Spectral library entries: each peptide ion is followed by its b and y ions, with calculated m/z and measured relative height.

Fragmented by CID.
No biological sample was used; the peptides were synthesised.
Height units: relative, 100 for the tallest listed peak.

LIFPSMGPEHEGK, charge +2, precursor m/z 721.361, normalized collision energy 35
• 204.134: 1 "y2"
• 227.175: 4 "b2"
• 333.177: 1 "y3"
• 374.244: 4 "b3"
• 377.180: 1 "y7++"
• 442.700: 1 "y8++"
• 470.236: 2 "y4"
• 471.297: 1 "b4"
• 486.216: 3 "y9++"
• 534.743: 41 "y10++"
• 558.329: 1 "b5"
• 599.278: 7 "y5"
• 608.277: 100 "y11++"
• 619.797: 1 "b11++"
• 664.819: 2 "y12++"
• 689.369: 4 "b6"
• 696.331: 4 "y6"
• 746.391: 1 "b7"
• 753.353: 11 "y7"
• 843.443: 1 "b8"
• 884.393: 4 "y8"
• 971.425: 5 "y9"
• 972.486: 2 "b9"
• 1068.478: 49 "y10"
• 1109.545: 2 "b10"
• 1215.546: 8 "y11"
• 1238.587: 3 "b11"
• 1295.609: 1 "b12"

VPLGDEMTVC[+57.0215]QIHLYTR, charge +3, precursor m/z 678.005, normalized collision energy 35
• 197.128: 1 "b2"
• 276.167: 3 "y2"
• 310.213: 4 "b3"
• 345.190: 6 "y5++"
• 367.234: 2 "b4"
• 401.732: 1 "y6++"
• 439.230: 13 "y3"
• 465.761: 2 "y7++"
• 482.261: 4 "b5"
• 545.777: 13 "y8++"
• 552.314: 11 "y4"
• 595.311: 9 "y9++"
• 611.304: 5 "b6"
• 645.835: 100 "y10++"
• 689.373: 21 "y5"
• 711.355: 13 "y11++"
• 740.850: 4 "b13++"
• 742.344: 3 "b7"
• 775.876: 21 "y12++"
• 797.392: 5 "b14++"
• 802.457: 7 "y6"
• 833.390: 16 "y13++"
• 843.392: 4 "b8"
• 861.901: 91 "y14++"
• 918.443: 95 "y15++"
• 929.447: 1 "b16++"
• 930.516: 5 "y7"
• 942.460: 9 "b9"
• 966.969: 26 "y16++"
• 1090.546: 10 "y8"
• 1102.491: 1 "b10"
• 1189.615: 2 "y9"
• 1230.549: 5 "b11"
• 1290.662: 1 "y10"
• 1343.633: 2 "b12"
• 1421.703: 1 "y11"

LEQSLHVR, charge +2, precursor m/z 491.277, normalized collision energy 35
• 175.119: 13 "y1"
• 243.134: 31 "b2"
• 262.669: 1 "y4++"
• 274.187: 22 "y2"
• 306.185: 1 "y5++"
• 370.214: 43 "y6++"
• 371.193: 17 "b3"
• 404.222: 1 "b7++"
• 411.246: 53 "y3"
• 434.735: 31 "y7++"
• 458.225: 8 "b4"
• 524.330: 20 "y4"
• 571.309: 7 "b5"
• 611.362: 66 "y5"
• 708.367: 18 "b6"
• 739.421: 100 "y6"
• 807.436: 17 "b7"
• 868.464: 8 "y7"

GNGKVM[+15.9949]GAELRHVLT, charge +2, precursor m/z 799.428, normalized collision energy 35
• 229.093: 1 "b3"
• 233.150: 1 "y2"
• 332.218: 1 "y3"
• 357.188: 2 "b4"
• 366.179: 1 "b8++"
• 434.256: 1 "y7++"
• 456.257: 6 "b5"
• 469.277: 3 "y4"
• 487.242: 1 "b10++"
• 498.285: 1 "y9++"
• 565.293: 2 "b11++"
• 603.292: 4 "b6"
• 621.337: 1 "y11++"
• 625.378: 9 "y5"
• 633.822: 9 "b12++"
• 660.313: 4 "b7"
• 683.356: 41 "b13++"
• 685.385: 4 "y12++"
• 713.895: 12 "y13++"
• 731.350: 14 "b8"
• 738.462: 13 "y6"
• 739.898: 100 "b14++"
• 770.917: 3 "y14++"
• 860.393: 4 "b9"
• 867.505: 6 "y7"
• 938.542: 3 "y8"
• 973.477: 2 "b10"
• 995.563: 11 "y9"
• 1129.578: 5 "b11"
• 1142.599: 12 "y10"
• 1241.667: 8 "y11"
• 1266.637: 1 "b12"
• 1365.706: 1 "b13"
• 1426.783: 1 "y13"